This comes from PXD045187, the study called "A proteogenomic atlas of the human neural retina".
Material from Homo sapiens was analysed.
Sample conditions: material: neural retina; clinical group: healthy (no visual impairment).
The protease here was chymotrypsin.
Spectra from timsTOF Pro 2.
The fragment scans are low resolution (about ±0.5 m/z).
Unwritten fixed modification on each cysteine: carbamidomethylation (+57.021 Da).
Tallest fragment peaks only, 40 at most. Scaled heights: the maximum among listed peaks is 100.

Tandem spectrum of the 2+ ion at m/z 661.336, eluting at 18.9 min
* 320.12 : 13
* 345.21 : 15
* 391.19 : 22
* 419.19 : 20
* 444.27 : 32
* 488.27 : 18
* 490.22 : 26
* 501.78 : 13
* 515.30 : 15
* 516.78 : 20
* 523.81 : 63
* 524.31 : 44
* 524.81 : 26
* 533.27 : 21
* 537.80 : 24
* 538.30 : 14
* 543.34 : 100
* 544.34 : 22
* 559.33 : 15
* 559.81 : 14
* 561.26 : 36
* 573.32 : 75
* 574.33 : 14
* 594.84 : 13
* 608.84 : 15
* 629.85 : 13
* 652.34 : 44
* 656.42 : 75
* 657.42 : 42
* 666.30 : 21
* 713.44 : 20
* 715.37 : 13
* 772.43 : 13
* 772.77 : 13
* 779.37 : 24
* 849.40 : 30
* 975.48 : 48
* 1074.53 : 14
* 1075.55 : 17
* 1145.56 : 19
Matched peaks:
mz,ion
666.30,y7+
779.37,y8+
345.21,b3+
444.27,b4+
543.34,b5+
656.42,b6+
713.44,b7+
975.48,b9+
488.27,b9++
1074.53,b10+
537.80,b10++
1145.56,b11+
573.32,b11++
608.84,b12++
515.30,a5+
652.34,precursor-H2O++
544.34,b5+ iso1
657.42,b6+ iso1
Best match: TDKVVIGM(+15.99)DVAAS, confident
Calculated monoisotopic mass: 1320.6595 Da | Matched intensity: 57% | Backbone bonds with an ion: 9 of 12 | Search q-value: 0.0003 | Protein match: Alpha-enolase (ENO1, P06733) | Order not shown by the fragments: T1-K3, M8-D9